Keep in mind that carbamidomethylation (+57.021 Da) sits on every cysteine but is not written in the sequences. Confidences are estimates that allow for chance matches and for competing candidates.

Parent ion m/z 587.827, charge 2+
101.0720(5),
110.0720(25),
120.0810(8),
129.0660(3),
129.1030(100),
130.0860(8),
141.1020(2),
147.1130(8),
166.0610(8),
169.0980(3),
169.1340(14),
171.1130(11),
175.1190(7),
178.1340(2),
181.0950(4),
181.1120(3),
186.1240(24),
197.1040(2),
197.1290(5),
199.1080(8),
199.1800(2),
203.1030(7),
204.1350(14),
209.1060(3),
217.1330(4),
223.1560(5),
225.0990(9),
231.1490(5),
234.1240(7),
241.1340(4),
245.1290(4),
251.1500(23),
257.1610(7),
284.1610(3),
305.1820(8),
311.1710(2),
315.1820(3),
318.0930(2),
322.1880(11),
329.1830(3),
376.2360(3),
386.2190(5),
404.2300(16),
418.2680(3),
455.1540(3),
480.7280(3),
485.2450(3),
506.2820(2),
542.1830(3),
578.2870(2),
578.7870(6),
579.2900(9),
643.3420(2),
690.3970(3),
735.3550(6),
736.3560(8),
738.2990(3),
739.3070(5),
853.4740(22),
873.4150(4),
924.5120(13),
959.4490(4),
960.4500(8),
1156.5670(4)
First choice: LHAPIHSIMR [99%]
PTMs: none
Formula: C52H87N17O12S
Theoretical neutral mass: 1173.6441 Da
Intensity explained: 21%
Backbone bonds with an ion: 5 of 9
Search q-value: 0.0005
From protein: Cytochrome P450 51 (NCU02624, Q7SDI6)
Organism: Neurospora crassa
Observed mass: 1173.639 Da
Stretches of unproven order: L1-H2, P4-I5, S7-M9
Assigned peaks: 110.0720 (immonium H); 175.1190 (y1); 223.1560 (a2); 251.1500 (b2); 322.1880 (b3); 506.2820 (y4); 643.3420 (y5); 853.4740 (y7); 924.5120 (y8)

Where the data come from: The sample derives from Neurospora crassa. The sample: strain: FGSC 2489; genotype: wild type; medium: Vogel's salts, pre-grown on 2% sucrose; treatment: D-galacturonic acid + L-rhamnose; dose: 1 mM each; time: 2 minute. Peptides were generated by digestion with trypsin. Mass spectrometer used: Q Exactive.